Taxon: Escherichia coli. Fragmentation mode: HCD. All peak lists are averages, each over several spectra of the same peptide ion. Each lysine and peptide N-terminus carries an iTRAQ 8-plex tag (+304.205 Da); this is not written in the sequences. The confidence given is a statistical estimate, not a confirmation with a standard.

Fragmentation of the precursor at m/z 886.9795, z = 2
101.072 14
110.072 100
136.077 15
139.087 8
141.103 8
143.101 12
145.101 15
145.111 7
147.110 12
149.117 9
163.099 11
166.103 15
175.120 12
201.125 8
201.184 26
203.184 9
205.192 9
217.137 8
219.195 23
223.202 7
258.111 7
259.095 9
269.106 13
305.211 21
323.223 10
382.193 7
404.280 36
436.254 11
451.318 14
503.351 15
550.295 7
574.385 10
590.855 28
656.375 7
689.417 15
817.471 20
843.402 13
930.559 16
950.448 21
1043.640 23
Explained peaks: imm Q = 101.072 | imm H = 110.072 | internal HM = 269.106 | cleaved tag = 305.211 | internal IHM = 382.193 | b1 = 404.280 | b2 = 503.351 | b3 = 574.385 | b8^2 = 590.855 | b9^2 = 656.375 | b4 = 689.417 | b5 = 817.471 | y7 = 843.402 | b6 = 930.559 | b7 = 1043.640
Top hit: VVAN(deam)QIIHMLESN
Confidence: 99%
Chemical formula: C70[13C]7H129N20[15N]O24S | Matched intensity: 54% | From protein: Shikimate kinase 1 (aroK, P0A6D7) | Protein positions: 161-173 | Stretches of unproven order: L10-N13